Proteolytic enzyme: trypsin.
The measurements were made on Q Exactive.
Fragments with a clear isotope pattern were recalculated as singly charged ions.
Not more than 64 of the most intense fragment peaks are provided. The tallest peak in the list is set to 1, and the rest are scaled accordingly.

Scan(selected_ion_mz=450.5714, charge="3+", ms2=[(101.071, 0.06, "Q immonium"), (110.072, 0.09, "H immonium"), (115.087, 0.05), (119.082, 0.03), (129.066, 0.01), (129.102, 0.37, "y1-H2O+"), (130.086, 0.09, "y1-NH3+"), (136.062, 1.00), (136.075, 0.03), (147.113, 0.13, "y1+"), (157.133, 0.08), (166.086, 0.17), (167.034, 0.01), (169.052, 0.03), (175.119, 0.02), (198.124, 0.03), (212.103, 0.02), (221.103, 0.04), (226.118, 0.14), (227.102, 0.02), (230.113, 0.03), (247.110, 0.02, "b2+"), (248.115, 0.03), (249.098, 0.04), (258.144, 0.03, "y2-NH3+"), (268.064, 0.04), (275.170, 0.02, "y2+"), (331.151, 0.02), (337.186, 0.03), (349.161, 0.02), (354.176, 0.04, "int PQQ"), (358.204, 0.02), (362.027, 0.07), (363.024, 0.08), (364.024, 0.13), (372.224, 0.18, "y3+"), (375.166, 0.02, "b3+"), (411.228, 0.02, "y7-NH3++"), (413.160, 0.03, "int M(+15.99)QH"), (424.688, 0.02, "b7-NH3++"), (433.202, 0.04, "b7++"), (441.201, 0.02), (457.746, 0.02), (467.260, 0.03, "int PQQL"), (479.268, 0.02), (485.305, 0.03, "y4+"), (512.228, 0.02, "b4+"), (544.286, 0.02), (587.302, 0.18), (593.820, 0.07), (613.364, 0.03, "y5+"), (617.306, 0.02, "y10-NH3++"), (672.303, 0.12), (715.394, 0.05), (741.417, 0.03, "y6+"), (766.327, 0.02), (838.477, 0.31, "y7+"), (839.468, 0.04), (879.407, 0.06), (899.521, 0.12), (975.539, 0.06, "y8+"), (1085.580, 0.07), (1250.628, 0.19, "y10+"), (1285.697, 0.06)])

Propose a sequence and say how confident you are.
VM(+15.99)QHPQQLPQK
Certainty: 0.99

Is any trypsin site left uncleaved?
No.

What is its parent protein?
Splicing factor 3A subunit 1 isoform X1 (sf3a1, A0AC58G8E2), residues 107 to 117.

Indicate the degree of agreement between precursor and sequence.
By calculation the m/z is 450.5713, which means an error of +0.2 ppm.

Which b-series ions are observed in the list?
b2, b3, b4 and b7.